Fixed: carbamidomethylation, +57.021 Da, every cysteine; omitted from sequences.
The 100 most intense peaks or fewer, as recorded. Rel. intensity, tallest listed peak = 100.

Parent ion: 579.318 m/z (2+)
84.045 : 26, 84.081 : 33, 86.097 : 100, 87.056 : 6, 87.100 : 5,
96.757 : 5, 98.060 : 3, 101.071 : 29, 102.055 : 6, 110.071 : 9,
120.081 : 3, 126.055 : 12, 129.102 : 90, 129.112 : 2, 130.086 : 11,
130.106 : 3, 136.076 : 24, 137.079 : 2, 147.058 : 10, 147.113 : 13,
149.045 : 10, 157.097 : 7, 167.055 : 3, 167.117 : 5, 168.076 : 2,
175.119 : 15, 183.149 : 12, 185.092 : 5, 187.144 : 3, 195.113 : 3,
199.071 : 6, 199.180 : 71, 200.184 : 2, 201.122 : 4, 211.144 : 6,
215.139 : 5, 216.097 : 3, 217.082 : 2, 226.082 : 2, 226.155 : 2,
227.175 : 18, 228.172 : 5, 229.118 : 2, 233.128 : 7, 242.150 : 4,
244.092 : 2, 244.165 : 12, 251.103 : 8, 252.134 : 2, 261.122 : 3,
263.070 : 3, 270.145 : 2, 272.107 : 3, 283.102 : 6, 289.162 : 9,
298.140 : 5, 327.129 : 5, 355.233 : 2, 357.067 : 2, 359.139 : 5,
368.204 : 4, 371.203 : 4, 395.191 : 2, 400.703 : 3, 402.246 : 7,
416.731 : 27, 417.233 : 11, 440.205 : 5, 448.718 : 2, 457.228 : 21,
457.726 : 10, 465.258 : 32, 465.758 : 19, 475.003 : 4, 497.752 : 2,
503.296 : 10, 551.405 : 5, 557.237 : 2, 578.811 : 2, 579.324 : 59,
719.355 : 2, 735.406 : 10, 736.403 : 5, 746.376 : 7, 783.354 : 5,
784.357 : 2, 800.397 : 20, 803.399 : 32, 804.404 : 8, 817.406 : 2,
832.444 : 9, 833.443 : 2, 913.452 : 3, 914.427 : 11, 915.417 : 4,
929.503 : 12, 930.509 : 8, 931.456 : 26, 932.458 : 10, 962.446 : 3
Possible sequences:
* LIQGNETLNR (99%)
PTMs: none | Chemical formula: C48H84N16O17 | Calculated monoisotopic mass: 1156.6200 Da | Share of listed intensity explained: 41% | Backbone bonds with an ion: 7 of 9 | Precursor neutral mass: 1156.621 Da | Order taken from the database: N5-E6
Peak labels:
mz,ion
84.045,immonium E-H2O
86.097,immonium L/I
87.056,immonium N
87.100,immonium L/I isotope
101.071,immonium Q
102.055,immonium E
129.112,immonium R
175.119,y1
199.180,a2
200.184,a2 isotope
227.175,b2
289.162,y2
355.233,b3
402.246,y3
457.228,y8-H2O++
457.726,y8-H2O++ isotope
503.296,y4
746.376,y6
803.399,y7
804.404,y7 isotope
913.452,y8-H2O
914.427,y8-NH3
931.456,y8
932.458,y8 isotope

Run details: The sample under study is from Trichoplax sp. H2. Recorded for this sample: material: whole animals. Digest: trypsin. Data were collected with HCD fragmentation on Q Exactive.